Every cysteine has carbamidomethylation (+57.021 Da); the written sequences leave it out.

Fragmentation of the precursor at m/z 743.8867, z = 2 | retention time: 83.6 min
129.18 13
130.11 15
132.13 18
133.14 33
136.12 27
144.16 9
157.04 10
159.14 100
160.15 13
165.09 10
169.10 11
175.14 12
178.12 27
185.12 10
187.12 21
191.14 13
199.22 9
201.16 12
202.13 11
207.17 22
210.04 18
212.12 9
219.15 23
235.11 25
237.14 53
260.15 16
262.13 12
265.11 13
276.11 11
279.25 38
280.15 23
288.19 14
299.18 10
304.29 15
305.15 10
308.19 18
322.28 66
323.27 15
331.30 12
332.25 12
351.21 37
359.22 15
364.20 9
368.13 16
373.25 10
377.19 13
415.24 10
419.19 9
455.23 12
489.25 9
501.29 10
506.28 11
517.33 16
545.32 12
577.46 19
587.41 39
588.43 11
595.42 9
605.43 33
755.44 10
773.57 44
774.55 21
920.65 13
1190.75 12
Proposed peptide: ALHPSVPAFGGSSFL
P(correct): 99%
Other possibilities: n/a
Modifications: none
Bonds covered: 9 of 14
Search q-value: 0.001
Specificity: one end was not made by the enzyme
Stretches of unproven order: A1-L2, P7-A8, G10-S13
What each peak is:
y1: 132.13
y2: 279.25
b2: 185.12
b3: 322.28
b4: 419.19
b5: 506.28
b6: 605.43
b8: 773.57
b9: 920.65
b3-H2O: 304.29
b6-H2O: 587.41
b8-H2O: 755.44
b13-H2O: 1190.75
a6: 577.46
b6-H2O 13C: 588.43
b8 13C: 774.55

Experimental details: Digestion: trypsin. These are HCD spectra. The fragment scans are low resolution (about ±0.5 m/z).